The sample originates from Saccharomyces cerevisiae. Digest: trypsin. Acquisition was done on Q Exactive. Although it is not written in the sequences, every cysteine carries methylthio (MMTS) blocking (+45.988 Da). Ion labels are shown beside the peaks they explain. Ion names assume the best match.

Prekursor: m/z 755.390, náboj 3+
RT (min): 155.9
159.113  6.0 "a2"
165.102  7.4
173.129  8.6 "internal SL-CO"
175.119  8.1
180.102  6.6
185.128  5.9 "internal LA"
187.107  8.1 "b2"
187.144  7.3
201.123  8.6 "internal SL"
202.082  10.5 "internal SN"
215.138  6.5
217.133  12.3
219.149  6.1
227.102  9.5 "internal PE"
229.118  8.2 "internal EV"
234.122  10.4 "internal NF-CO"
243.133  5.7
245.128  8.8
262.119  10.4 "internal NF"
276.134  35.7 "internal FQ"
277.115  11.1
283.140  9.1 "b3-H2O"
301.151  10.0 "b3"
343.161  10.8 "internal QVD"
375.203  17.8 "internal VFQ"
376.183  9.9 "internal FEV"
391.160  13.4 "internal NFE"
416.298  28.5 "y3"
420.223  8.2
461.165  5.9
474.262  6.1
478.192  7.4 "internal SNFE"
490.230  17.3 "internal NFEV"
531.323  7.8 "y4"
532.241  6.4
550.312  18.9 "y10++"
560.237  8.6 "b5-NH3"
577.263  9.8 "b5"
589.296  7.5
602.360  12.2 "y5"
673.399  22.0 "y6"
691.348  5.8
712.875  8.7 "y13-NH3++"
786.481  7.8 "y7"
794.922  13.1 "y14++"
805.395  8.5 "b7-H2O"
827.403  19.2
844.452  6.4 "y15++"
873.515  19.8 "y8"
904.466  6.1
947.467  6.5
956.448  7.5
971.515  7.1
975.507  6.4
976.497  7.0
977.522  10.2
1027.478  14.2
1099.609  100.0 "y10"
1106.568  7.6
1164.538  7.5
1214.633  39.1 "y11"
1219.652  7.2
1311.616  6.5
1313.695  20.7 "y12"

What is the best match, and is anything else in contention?
VSNFEVFQVDPESLAADLRK, near certain

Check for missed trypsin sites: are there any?
Yes, 1: after R19.

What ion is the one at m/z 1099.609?
The ion at m/z 1099.609 is y10, corresponding to the last 10 residues (PESLAADLRK), charge 1+.